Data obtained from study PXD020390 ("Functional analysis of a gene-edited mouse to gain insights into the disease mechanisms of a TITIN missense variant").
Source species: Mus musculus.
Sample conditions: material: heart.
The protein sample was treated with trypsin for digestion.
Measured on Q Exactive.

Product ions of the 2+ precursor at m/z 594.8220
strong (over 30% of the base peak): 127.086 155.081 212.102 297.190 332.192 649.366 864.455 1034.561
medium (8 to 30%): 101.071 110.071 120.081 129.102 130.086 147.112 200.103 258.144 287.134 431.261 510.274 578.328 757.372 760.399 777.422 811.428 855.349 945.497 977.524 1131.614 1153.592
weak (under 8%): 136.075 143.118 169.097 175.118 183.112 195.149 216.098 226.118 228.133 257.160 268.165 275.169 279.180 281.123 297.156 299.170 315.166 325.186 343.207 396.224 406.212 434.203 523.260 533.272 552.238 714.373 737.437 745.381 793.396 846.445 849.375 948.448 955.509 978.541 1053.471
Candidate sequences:
  GPGLSQAFVGQK (almost certain, 99%)
Modified residues: none
Elemental formula: C53H85N15O16
Matched intensity: 72%
Bond coverage: 11 of 11
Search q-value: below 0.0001
Protein: Filamin-C (Flnc, Q8VHX6)
Organism: Mus musculus
Precursor neutral mass: 1187.629 Da
Order not fixed by the main ion series: none
Marked peaks:
101.071 → imm Q
120.081 → imm F
127.086 → a2
129.102 → y1-H2O
130.086 → y1-NH3
147.112 → y1
155.081 → b2
200.103 → int. QA
212.102 → b3
216.098 → int. SQ
257.160 → y2-H2O
258.144 → y2-NH3
268.165 → int. PGL
275.169 → y2
287.134 → int. SQA
297.190 → a4
315.166 → y3-NH3
325.186 → b4
332.192 → y3
431.261 → y4
434.203 → int. SQAF
578.328 → y5
649.366 → y6
760.399 → y7-NH3
777.422 → y7
846.445 → y8-H2O
864.455 → y8
1034.561 → y10
1131.614 → y11